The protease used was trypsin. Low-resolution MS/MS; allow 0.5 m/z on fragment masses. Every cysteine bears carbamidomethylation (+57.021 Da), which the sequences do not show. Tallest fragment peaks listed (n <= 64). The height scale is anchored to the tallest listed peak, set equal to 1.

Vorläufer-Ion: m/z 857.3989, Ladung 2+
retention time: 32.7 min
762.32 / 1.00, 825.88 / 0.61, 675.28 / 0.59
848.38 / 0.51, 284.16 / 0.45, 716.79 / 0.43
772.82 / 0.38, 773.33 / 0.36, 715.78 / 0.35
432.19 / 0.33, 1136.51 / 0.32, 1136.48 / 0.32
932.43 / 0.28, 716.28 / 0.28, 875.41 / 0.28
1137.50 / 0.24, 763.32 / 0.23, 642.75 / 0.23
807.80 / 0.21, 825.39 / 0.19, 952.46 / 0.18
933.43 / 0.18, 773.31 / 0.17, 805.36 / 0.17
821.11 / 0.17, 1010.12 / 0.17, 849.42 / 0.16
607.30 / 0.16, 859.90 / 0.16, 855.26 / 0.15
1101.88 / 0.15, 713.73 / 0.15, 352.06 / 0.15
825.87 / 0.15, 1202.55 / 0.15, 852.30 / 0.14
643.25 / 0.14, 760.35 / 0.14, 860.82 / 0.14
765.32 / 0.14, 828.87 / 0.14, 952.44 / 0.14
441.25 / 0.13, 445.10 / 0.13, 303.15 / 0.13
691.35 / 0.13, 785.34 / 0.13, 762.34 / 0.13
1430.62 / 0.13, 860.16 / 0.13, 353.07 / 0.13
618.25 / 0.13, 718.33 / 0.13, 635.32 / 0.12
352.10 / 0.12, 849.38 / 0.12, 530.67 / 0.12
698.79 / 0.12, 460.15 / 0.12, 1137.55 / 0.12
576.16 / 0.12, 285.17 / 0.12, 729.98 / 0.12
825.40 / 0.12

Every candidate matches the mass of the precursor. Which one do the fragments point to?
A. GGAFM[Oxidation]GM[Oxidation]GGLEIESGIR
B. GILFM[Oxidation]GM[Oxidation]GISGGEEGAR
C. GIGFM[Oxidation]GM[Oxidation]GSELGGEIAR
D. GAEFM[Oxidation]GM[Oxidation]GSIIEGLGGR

It is B, GILFM[Oxidation]GM[Oxidation]GISGGEEGAR. The b and y ion matches total 5 for A, 16 for B, 3 for C and 1 for D.

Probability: 0.99
Peak labels:
| m/z | ion |
|---|---|
| 284.16 | b3+ |
| 303.15 | y3+ |
| 432.19 | y4+ |
| 607.30 | a6+ |
| 618.25 | y6+ |
| 635.32 | b6+ |
| 675.28 | y7+ |
| 715.78 | y14++ |
| 762.32 | y8+ |
| 772.82 | y15++ |
| 828.87 | y16++ |
| 848.38 | p-H2O++ |
| 875.41 | y9+ |
| 932.43 | y10+ |
| 933.43 | y10+ 13C |
| 952.46 | b9+ |
| 1136.51 | y12+ |
| 1137.50 | y12+ 13C |
| 1430.62 | y14+ |